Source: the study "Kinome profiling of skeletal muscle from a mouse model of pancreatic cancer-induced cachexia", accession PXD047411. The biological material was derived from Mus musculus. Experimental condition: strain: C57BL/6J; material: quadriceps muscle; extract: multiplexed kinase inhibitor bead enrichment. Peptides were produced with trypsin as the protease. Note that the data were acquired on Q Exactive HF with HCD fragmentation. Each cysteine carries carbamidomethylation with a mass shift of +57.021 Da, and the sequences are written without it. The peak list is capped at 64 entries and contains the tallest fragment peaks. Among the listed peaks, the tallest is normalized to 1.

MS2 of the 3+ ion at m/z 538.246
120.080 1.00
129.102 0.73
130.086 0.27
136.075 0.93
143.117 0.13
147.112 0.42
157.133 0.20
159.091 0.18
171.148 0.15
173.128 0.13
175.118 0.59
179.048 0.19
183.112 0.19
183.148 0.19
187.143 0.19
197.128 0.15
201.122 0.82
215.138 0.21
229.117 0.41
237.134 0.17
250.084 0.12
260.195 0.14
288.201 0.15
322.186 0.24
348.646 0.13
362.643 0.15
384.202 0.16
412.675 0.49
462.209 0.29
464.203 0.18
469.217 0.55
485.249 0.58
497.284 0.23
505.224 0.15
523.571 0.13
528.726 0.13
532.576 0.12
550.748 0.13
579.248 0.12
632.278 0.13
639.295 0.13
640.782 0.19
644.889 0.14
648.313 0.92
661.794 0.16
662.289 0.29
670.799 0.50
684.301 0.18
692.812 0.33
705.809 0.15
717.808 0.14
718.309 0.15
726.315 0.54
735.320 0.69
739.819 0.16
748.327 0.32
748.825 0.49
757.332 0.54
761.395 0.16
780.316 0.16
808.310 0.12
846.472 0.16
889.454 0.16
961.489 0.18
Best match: VENLTEGAIYYFR and a calcium ion in place of two protons (+37.947 Da), position not fixed by the fragments
Assignment confidence: good
Assigned peaks: 120.080 = immonium F, 136.075 = immonium Y, 175.118 = y1, 187.143 = int(LT-CO), 197.128 = int(LT-H2O), 201.122 = a2, 215.138 = int(LT), 229.117 = b2, 322.186 = y2, 462.209 = y11^3+, 485.249 = y3, 505.224 = y12^3+, 528.726 = y8^2+, 532.576 = prec-NH3^3+, 579.248 = y9^2+, 648.313 = y4, 684.301 = y11-NH3^2+, 692.812 = y11^2+, 748.327 = y12-H2O^2+, 748.825 = y12-NH3^2+, 757.332 = y12^2+, 761.395 = y5, 889.454 = y7